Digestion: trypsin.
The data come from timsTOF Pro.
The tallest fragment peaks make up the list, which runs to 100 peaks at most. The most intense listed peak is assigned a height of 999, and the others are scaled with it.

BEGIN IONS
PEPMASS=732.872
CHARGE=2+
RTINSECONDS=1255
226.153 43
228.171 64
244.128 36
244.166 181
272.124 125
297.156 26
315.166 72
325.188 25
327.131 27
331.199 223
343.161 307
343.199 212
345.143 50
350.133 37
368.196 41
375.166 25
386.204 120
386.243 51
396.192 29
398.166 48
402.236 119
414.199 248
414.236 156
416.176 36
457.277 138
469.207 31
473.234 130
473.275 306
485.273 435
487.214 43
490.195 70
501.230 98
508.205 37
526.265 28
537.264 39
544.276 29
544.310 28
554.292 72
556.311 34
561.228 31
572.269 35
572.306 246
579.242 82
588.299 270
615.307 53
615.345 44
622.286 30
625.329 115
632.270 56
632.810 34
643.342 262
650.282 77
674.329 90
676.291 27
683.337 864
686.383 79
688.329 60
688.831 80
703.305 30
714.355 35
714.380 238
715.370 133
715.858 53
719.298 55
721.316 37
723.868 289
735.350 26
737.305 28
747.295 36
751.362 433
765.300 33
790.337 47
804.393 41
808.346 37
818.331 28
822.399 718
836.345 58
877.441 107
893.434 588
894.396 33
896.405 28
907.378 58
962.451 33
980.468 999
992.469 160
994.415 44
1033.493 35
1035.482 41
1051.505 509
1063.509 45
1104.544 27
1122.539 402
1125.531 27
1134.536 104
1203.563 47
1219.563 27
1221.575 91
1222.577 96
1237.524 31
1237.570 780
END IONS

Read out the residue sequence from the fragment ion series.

From precursor m/z 732.872 and charge 2+, the neutral mass comes to 1463.729 Da.

y fragments, read from the C-terminus, starting with one water and one proton (19.018):
y2 244.166: +225.148 = a gap that may be K + P (this step gives no order)
y3 331.199: +87.033 = S
y4 402.236: +71.037 = A
y5 473.275: +71.039 = A
y6 588.299: +115.024 = D
y7 751.362: +163.063 = Y
y8 822.399: +71.037 = A
y9 893.434: +71.035 = A
y10 980.468: +87.034 = S
y11 1051.505: +71.037 = A
y12 1122.539: +71.034 = A
y13 1237.570: +115.031 = D
Going from the last y ion to the whole peptide (MH+): 227.17 = a gap that may be K + V (this step gives no order)

b series | from N-terminus | start H+ (1.007):
b2 228.171: +227.164 = a gap that may be K + V (this step gives no order)
b3 343.199: +115.028 = D
b4 414.236: +71.037 = A
b5 485.273: +71.037 = A
b6 572.306: +87.033 = S
b7 643.342: +71.036 = A
b8 714.380: +71.038 = A
b9 877.441: +163.061 = Y
b10 992.469: +115.028 = D
b11 1063.509: +71.040 = A
b12 1134.536: +71.027 = A
b13 1221.575: +87.039 = S
Interval from the last b ion to the full peptide (MH+ less H2O): 225.15 = a gap that may be K + P (this step gives no order)

These steps get as far as [227.164 Da]DAASAAYDAAS[225.148 Da], leaving the gaps open.

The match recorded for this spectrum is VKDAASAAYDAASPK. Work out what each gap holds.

The gap of 227.164 is VK, calculated 227.163.
The gap of 225.148 is PK, calculated 225.148.
The whole peptide comes to 1463.726 Da, against 1463.729 measured.

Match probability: 99%
Assigned peaks:
* 226.15 = y2-H2O
* 228.17 = b2
* 244.13 = int. KD
* 244.17 = y2
* 315.17 = int. KDA
* 325.19 = b3-H2O
* 331.20 = y3
* 343.20 = b3
* 345.14 = int. DAAS
* 350.13 = int. AYD
* 386.20 = int. KDAA
* 386.24 = a4
* 402.24 = y4
* 414.24 = b4
* 457.28 = a5
* 473.28 = y5
* 485.27 = b5
* 544.31 = a6
* 554.29 = b6-H2O
* 572.31 = b6
* 588.30 = y6
* 615.35 = a7
* 625.33 = b7-H2O
* 643.34 = b7
* 674.33 = y14-H2O²⁺
* 683.34 = y14²⁺
* 686.38 = a8
* 714.38 = b8
* 723.87 = p-H2O²⁺
* 751.36 = y7
* 804.39 = y8-H2O
* 822.40 = y8
* 877.44 = b9
* 893.43 = y9
* 962.45 = y10-H2O
* 980.47 = y10
* 992.47 = b10
* 1033.49 = y11-H2O
* 1051.51 = y11
* 1063.51 = b11
* 1104.54 = y12-H2O
* 1122.54 = y12
* 1134.54 = b12
* 1203.56 = b13-H2O
* 1219.56 = y13-H2O
* 1221.58 = b13
* 1222.58 = b13 M+1
* 1237.57 = y13